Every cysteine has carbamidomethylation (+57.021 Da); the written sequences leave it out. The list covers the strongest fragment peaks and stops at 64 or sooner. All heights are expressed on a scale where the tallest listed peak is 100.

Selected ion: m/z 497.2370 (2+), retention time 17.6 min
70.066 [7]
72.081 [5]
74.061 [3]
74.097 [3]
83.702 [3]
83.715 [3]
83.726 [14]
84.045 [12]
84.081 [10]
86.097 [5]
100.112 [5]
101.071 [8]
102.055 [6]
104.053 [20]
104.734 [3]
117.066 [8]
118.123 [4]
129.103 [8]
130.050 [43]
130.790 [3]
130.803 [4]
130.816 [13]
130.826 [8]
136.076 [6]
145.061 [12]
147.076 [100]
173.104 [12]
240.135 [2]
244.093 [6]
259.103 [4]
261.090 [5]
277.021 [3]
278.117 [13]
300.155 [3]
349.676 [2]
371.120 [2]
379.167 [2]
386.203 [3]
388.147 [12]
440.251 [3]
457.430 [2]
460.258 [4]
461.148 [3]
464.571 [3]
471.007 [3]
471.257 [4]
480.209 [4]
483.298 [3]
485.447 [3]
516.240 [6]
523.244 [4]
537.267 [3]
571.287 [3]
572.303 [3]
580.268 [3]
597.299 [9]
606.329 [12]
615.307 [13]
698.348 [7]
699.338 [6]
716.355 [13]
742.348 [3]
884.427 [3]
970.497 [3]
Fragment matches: 147.08 (y1) | 278.12 (y2) | 379.17 (y3) | 606.33 (y5) | 145.06 (b2) | 259.10 (b3) | 388.15 (b4) | 516.24 (b5) | 615.31 (b6) | 716.36 (b7) | 130.05 (y1-NH3) | 261.09 (y2-NH3) | 371.12 (b4-NH3) | 597.30 (b6-H2O) | 698.35 (b7-H2O) | 699.34 (b7-NH3) | 349.68 (b7-H2O^2) | 117.07 (a2) | 244.09 (internal NE) | 460.26 (internal KVTM) | 471.26 (internal NEKV) | 72.08 (immonium V) | 74.06 (immonium T) | 84.05 (immonium E-H2O) | 84.08 (immonium K-NH3) | 101.07 (immonium Q) | 102.06 (immonium E) | 104.05 (immonium M)
Assignment: SGNEKVTMQ
Conf.: 99%
Modified residues: none | Calculated mass: 992.4597 Da | Mass error: -0.2 ppm

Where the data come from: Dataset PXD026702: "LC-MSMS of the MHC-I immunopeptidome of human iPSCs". Derived from Homo sapiens. The study profiles MHC class I-presented peptides of human induced pluripotent stem cells to find pluripotency-associated peptides that could serve as shared tumor-specific antigens. Three iPSC lines were analysed either untreated or after interferon gamma treatment to raise MHC-I levels, each in two technical injections. Recorded for this sample: strain: hiPSC22; material: cells; treatment: untreated; extract: MHC class I immunoprecipitation (W6/32). Digestion: none; peptides measured without protease treatment. The instrument in this experiment was Q Exactive HF.